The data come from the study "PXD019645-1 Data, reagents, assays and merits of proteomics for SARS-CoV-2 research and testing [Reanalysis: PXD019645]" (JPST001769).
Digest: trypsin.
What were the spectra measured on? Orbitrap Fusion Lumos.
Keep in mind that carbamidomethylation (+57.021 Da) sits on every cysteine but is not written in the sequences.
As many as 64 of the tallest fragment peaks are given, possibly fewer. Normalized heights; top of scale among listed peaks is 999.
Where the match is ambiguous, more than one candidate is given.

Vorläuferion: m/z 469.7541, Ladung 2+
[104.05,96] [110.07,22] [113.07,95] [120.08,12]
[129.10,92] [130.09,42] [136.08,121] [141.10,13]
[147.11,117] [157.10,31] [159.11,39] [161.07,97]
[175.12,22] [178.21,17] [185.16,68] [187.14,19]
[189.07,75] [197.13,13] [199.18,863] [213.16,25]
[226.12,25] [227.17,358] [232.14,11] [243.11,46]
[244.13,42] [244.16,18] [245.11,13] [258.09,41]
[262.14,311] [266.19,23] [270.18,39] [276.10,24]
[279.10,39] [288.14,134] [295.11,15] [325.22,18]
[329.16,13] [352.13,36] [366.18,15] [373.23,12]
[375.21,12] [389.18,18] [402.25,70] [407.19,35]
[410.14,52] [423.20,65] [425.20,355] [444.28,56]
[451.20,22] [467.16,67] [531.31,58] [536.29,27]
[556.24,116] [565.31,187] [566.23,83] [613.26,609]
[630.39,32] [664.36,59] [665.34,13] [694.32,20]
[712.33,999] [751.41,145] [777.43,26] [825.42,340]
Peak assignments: immonium M (104.05), y(1)-H2O (129.10), y(1)-NH3 (130.09), immonium Y (136.08), y(1) (147.11), int(VG) (157.10), int(GM-CO) (161.07), int(LV-CO) (185.16), int(GM) (189.07), a(2) (199.18), int(LV) (213.16), b(2) (227.17), y(2)-H2O (244.13), y(2)-NH3 (245.11), y(2) (262.14), int(LVG) (270.18), int(YD) (279.10), int(VGM) (288.14), int(MY) (295.11), int(GMY) (352.13), y(3)-H2O (407.19), int(MYD) (410.14), y(3) (425.20), int(VGMY) (451.20), int(GMYD) (467.16), y(4) (556.24), y(5) (613.26), y(6)-H2O (694.32), y(6) (712.33), y(7) (825.42)
Candidate: ILVGMYDK
Assignment confidence: firm, 99%
Mods: none
Monoisotopic mass: 937.4943 Da
Precursor mass error: -0.7 ppm
Bond coverage: 7 of 7
Measured neutral mass: 937.494 Da